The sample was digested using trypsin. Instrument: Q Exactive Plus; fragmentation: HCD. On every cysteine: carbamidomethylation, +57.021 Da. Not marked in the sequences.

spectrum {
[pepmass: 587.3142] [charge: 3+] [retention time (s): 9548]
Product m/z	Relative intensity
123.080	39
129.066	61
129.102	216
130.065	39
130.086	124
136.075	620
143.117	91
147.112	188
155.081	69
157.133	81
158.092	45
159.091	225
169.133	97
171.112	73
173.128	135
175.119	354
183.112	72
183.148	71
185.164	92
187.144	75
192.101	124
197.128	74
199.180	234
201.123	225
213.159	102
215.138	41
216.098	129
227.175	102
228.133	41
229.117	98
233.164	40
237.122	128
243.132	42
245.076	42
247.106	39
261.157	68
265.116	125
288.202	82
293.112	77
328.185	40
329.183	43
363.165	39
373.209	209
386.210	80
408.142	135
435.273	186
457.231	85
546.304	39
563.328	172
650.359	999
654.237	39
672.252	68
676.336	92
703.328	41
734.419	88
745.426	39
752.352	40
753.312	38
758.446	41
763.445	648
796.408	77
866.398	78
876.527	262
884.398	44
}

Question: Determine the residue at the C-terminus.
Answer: Arginine (R).

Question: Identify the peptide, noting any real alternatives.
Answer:
  YTYEDVLLLSQFIR, near certain, 99%

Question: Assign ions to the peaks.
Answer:
- imm(Y), 136.075
- y(1)-17, 158.092
- internal LS-28, 173.128
- y(1), 175.119
- internal LS-18, 183.112
- internal VL-28, 185.164
- internal LL-28, 199.180
- internal LS, 201.123
- internal VL, 213.159
- internal SQ, 216.098
- internal LL, 227.175
- internal FI-28, 233.164
- a(2), 237.122
- internal ED, 245.076
- b(2)-18, 247.106
- internal FI, 261.157
- b(2), 265.116
- y(2), 288.202
- internal YE, 293.112
- internal DVL, 328.185
- internal LSQ, 329.183
- internal SQF, 363.165
- internal YED, 408.142
- y(3), 435.273
- internal EDVL, 457.231
- y(4)-17, 546.304
- y(4), 563.328
- y(5), 650.359
- b(5)-18, 654.237
- b(5), 672.252
- y(6)-18, 745.426
- b(6)-18, 753.312
- y(6), 763.445
- b(7)-18, 866.398
- y(7), 876.527
- b(7), 884.398